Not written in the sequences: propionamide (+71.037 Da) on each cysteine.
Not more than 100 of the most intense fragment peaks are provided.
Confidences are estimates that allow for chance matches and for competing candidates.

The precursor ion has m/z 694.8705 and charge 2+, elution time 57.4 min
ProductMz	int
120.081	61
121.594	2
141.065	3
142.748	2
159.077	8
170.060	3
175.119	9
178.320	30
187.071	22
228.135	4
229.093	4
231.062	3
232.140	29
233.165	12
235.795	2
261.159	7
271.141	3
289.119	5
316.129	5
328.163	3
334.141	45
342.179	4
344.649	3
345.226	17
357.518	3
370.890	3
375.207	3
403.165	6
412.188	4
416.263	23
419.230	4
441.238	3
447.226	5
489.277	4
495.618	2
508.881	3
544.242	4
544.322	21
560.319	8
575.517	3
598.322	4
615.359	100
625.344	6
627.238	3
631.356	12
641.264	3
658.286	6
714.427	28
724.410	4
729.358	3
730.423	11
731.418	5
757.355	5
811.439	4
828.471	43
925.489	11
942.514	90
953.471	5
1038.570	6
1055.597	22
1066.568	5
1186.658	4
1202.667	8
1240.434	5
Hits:
1. GEFLNNVAQALGR	99%
Elemental formula: C60H97N19O19 | Calculated monoisotopic mass: 1387.7208 Da | Mass error: +4.1 ppm | Intensity explained: 79% | Bond coverage: 11 of 12 | Residues the ladder does not order: G1-E2
Assignments:
175.119	y_1
232.140	y_2
345.226	y_3
416.263	y_4
544.322	y_5
615.359	y_6
714.427	y_7
828.471	y_8
942.514	y_9
1055.597	y_10
1202.667	y_11
187.071	b_2
334.141	b_3
447.226	b_4
811.439	y_8-NH3
925.489	y_9-NH3
1038.570	y_10-NH3
316.129	b_3-H2O
544.242	b_5-NH3
658.286	b_6-NH3
757.355	b_7-NH3
159.077	a_2
419.230	a_4
228.135	internal LN
229.093	internal NN
233.165	internal FL-CO
261.159	internal FL
271.141	internal AQA
328.163	internal NNV
342.179	internal LNN
120.081	F immonium

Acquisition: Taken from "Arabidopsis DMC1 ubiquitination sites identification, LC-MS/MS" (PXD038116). The sample: organism: Arabidopsis thaliana; material: recombinant DMC1 protein purified from Escherichia coli; treatment: in vitro ubiquitination assay. Protease: trypsin. Which instrument? Orbitrap Fusion Lumos.